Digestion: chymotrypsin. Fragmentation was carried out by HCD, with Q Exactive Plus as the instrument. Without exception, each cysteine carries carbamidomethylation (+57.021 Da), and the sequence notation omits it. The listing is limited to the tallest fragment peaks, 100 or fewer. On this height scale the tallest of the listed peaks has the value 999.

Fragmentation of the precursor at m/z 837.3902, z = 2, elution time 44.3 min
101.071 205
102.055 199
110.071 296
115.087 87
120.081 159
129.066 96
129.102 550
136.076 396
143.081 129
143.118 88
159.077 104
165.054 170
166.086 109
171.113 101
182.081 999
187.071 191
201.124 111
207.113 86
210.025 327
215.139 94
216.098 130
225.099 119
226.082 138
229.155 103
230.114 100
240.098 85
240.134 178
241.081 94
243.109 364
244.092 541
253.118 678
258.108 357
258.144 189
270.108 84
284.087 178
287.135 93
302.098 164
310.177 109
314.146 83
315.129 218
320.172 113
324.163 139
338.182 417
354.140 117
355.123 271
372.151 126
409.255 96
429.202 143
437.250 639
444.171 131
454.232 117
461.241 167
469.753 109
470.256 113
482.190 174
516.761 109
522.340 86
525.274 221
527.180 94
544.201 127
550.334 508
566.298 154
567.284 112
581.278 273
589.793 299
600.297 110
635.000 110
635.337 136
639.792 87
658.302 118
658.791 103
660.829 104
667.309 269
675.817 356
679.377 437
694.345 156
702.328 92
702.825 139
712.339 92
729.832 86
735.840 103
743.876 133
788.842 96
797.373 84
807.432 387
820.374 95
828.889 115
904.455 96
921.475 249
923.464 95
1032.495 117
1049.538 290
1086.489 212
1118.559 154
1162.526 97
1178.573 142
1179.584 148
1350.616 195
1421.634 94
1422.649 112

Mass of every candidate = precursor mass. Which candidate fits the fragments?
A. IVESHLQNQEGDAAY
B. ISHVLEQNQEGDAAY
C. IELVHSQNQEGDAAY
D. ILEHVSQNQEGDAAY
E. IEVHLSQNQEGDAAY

B; ISHVLEQNQEGDAAY.

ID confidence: 0.99
Assignments:
* 101.071 = Q immonium
* 102.055 = E immonium
* 110.071 = H immonium
* 115.087 = internal-AA-CO
* 136.076 = Y immonium
* 143.081 = internal-AA
* 159.077 = internal-EG-CO
* 182.081 = y1
* 187.071 = internal-EG
* 201.124 = b2
* 225.099 = internal-SH
* 230.114 = internal-EQ-CO
* 240.098 = internal-EQ-H2O
* 243.109 = internal-QN
* 244.092 = internal-GDA
* 253.118 = y2
* 258.108 = internal-EQ
* 284.087 = internal-EGD-H2O
* 302.098 = internal-EGD
* 315.129 = internal-QEG
* 320.172 = b3-H2O
* 338.182 = b3
* 354.140 = internal-EQN-H2O
* 372.151 = internal-EQN
* 409.255 = a4
* 437.250 = b4
* 461.241 = b8 2+
* 516.761 = b9-NH3 2+
* 522.340 = a5
* 525.274 = b9 2+
* 550.334 = b5
* 581.278 = b10-NH3 2+
* 589.793 = b10 2+
* 667.309 = b12-NH3 2+
* 675.817 = b12 2+
* 679.377 = b6
* 702.328 = b13-H2O 2+
* 702.825 = b13-NH3 2+
* 807.432 = b7
* 904.455 = b8-NH3
* 921.475 = b8
* 1049.538 = b9
* 1178.573 = b10
* 1179.584 = b10 13C
* 1350.616 = b12